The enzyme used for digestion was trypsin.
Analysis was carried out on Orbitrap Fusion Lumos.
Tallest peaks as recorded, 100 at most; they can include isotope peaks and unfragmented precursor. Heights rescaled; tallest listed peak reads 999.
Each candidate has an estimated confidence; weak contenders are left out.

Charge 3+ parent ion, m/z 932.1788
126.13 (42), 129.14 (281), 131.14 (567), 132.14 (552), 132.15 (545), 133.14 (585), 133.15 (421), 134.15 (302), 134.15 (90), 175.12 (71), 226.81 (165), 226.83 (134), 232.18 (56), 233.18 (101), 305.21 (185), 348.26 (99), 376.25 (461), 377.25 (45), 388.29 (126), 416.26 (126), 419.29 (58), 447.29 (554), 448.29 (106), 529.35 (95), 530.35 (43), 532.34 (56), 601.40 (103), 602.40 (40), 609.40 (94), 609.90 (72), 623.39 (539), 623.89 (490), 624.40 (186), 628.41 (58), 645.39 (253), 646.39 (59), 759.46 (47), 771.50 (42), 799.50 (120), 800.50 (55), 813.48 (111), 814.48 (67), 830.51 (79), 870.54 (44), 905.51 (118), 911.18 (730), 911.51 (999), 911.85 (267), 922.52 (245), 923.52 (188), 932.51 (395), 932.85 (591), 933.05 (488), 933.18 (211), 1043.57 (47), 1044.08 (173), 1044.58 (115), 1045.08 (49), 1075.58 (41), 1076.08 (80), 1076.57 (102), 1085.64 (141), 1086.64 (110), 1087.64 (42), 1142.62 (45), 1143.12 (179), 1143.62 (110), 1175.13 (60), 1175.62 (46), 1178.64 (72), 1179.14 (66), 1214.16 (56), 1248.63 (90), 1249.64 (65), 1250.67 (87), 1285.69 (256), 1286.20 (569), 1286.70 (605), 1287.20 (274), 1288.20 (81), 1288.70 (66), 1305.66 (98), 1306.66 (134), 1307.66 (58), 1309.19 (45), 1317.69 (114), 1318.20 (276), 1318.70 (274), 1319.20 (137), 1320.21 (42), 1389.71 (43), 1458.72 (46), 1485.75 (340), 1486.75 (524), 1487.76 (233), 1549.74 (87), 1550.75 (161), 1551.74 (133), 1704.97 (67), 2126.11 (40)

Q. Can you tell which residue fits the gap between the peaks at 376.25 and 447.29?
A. The gap comes to 71.04. The residue that fits is alanine (A), residue mass 71.04.

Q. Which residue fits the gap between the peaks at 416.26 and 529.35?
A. Difference 113.09, in line with leucine or isoleucine (L/I) (residue mass 113.08).

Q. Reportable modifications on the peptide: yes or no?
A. Yes, specifically a TMTpro tag on the N-terminus, a TMTpro tag on K7 and oxidation on M9.

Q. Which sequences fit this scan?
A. [TMTpro]-AAPTPAK[TMTpro]PM[Oxidation]GPNDYMVIGLAR (0.99)

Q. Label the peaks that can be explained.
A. 175.12 y1, 416.26 y4, 529.35 y5, 628.41 y6, 759.46 y7, 922.52 y8, 1248.63 y11, 1305.66 y12, 1549.74 y14, 1075.58 y17²⁺, 376.25 b1, 447.29 b2, 645.39 b4, 813.48 b6, 623.39 b7²⁺, 1485.75 y14-CH4SO, 1043.57 y17-CH4SO²⁺, 348.26 a1, 419.29 a2, 799.50 int. PTPAK[TMTpro], 305.21 tag ion, 126.13 reporter ion, 129.14 reporter ion, 131.14 reporter ion, 132.14 reporter ion, 132.15 reporter ion, 133.14 reporter ion, 133.15 reporter ion, 134.15 reporter ion, 134.15 reporter ion, 377.25 b1 13C, 448.29 b2 13C, 530.35 y5 13C, 623.89 b7²⁺ 13C, 624.40 b7²⁺ 13C2, 646.39 b4 13C, 800.50 int. PTPAK[TMTpro] 13C, 814.48 b6 13C, 923.52 y8 13C, 1076.08 y17²⁺ 13C, 1076.57 y17²⁺ 13C2, 1249.64 y11 13C, 1306.66 y12 13C, 1307.66 y12 13C2, 1486.75 y14-CH4SO 13C, 1487.76 y14-CH4SO 13C2, 1550.75 y14 13C, 1551.74 y14 13C2